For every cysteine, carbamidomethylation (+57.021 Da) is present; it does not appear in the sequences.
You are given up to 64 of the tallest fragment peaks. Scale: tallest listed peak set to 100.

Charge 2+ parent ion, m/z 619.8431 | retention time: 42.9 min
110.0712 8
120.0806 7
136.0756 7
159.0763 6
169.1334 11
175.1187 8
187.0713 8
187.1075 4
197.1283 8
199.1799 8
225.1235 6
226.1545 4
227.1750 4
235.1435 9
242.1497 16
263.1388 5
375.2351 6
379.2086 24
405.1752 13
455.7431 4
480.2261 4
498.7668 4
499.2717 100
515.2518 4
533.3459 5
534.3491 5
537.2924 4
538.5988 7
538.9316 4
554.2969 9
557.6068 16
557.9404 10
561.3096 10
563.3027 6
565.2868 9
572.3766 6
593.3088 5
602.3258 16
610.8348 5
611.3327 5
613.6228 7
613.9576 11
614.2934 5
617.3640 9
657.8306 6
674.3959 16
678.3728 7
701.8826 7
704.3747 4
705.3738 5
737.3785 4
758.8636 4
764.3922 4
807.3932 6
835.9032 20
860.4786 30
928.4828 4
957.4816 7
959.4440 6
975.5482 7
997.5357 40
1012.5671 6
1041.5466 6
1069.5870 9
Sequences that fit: {"LQHWLWSIR": "99%"}
Chemical formula: C60H87N17O12
Monoisotopic mass: 1237.6720 Da
Error: -0.3 ppm
Observed mass: 1237.672 Da
Stretches of unproven order: S7-I8
Marked peaks:
110.0712 8 "imm H"
120.0806 7 "n/a"
136.0756 7 "n/a"
159.0763 6 "n/a"
169.1334 11 "n/a"
175.1187 8 "y1"
187.0713 8 "n/a"
187.1075 4 "n/a"
197.1283 8 "n/a"
199.1799 8 "n/a"
225.1235 6 "b2-NH3"
226.1545 4 "n/a"
227.1750 4 "n/a"
235.1435 9 "n/a"
242.1497 16 "b2"
263.1388 5 "n/a"
375.2351 6 "y3"
379.2086 24 "b3"
405.1752 13 "n/a"
455.7431 4 "n/a"
480.2261 4 "n/a"
498.7668 4 "n/a"
499.2717 100 "y7++"
515.2518 4 "n/a"
533.3459 5 "n/a"
534.3491 5 "n/a"
537.2924 4 "a4"
538.5988 7 "n/a"
538.9316 4 "n/a"
554.2969 9 "y8-H2O++"
557.6068 16 "n/a"
557.9404 10 "n/a"
561.3096 10 "y4"
563.3027 6 "y8++"
565.2868 9 "b4"
572.3766 6 "n/a"
593.3088 5 "n/a"
602.3258 16 "n/a"
610.8348 5 "precursor-H2O++"
611.3327 5 "precursor-NH3++"
613.6228 7 "n/a"
613.9576 11 "n/a"
614.2934 5 "n/a"
617.3640 9 "n/a"
657.8306 6 "n/a"
674.3959 16 "y5"
678.3728 7 "b5"
701.8826 7 "n/a"
704.3747 4 "n/a"
705.3738 5 "n/a"
737.3785 4 "n/a"
758.8636 4 "n/a"
764.3922 4 "n/a"
807.3932 6 "n/a"
835.9032 20 "n/a"
860.4786 30 "y6"
928.4828 4 "n/a"
957.4816 7 "n/a"
959.4440 6 "n/a"
975.5482 7 "n/a"
997.5357 40 "y7"
1012.5671 6 "n/a"
1041.5466 6 "n/a"
1069.5870 9 "n/a"

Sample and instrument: Conditions of this sample: run type: standard. The data were collected using HCD fragmentation. The peptides are synthetic standards.